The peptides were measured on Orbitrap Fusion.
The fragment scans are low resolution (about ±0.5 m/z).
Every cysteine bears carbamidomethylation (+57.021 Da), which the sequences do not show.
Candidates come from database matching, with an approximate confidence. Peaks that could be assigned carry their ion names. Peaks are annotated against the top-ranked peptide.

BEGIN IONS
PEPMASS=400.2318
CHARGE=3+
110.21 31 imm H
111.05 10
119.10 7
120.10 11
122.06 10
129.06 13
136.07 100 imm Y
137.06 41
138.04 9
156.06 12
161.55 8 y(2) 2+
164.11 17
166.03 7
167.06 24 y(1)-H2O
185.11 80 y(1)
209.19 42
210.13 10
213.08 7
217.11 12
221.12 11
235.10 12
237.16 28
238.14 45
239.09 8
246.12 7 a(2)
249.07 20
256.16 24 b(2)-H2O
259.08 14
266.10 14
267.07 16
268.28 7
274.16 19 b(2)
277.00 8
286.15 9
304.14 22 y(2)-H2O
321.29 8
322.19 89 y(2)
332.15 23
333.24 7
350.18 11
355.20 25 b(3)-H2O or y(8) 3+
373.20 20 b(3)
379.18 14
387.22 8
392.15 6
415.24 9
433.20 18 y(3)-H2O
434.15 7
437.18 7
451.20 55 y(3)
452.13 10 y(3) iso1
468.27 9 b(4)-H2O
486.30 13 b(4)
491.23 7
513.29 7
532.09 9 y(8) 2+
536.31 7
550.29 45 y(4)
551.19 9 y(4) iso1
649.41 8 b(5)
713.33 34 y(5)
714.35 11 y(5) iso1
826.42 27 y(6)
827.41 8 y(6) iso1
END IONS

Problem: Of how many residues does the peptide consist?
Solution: It has 9 residues.

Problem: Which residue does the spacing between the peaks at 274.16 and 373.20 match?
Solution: The distance between the peaks is 99.04, which fits the residue mass of valine (V), 99.07.

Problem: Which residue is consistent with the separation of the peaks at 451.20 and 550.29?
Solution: Observed 99.09, residue mass 99.07, matched to valine (V).

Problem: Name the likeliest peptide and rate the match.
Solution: K[+8.0142]HVLYVEHR[+10.0083] - confident

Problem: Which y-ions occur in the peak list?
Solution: y1, y2, y3, y4, y5, y6 and y8.

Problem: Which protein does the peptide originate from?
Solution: Ribosome quality control complex subunit TCF25 (TCF25, Q9BQ70), residues 175 to 183.